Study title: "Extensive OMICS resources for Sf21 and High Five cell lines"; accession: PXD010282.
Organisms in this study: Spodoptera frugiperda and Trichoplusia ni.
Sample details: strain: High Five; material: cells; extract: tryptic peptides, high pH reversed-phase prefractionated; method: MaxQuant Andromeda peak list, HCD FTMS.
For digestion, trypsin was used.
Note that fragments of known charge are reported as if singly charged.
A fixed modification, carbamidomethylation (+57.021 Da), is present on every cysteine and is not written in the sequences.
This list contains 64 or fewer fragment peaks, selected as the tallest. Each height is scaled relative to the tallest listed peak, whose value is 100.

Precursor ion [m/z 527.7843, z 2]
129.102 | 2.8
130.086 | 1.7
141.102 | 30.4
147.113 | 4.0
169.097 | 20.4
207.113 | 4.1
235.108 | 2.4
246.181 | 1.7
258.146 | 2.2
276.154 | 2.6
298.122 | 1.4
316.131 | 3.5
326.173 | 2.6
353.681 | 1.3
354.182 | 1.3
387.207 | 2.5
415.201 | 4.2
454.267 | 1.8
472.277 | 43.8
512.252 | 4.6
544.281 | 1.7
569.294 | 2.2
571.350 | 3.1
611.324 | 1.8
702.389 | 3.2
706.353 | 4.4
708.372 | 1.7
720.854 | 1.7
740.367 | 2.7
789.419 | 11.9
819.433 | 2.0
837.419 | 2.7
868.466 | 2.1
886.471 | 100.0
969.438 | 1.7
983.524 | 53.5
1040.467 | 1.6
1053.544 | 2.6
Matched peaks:
129.102  y1-H2O
130.086  y1-NH3
141.102  a2
147.113  y1
169.097  b2
258.146  y2-H2O
276.154  y2
298.122  int PSM-H2O
316.131  int PSM
326.173  int PVE
415.201  int PSMV
454.267  y4-H2O
472.277  y4
512.252  int PPSMV
571.350  y5
611.324  int PSMVPV
702.389  y6
789.419  y7
868.466  y8-H2O
886.471  y8
983.524  y9
Assignment: APPSMVPVEK (99%)
Modifications: none
Formula: C47H79N11O14S
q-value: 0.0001
Source protein: Uncharacterized protein LOC113495579 isoform X1 (LOC113495579, A0A7E5VPA2)
Position in protein: 50-59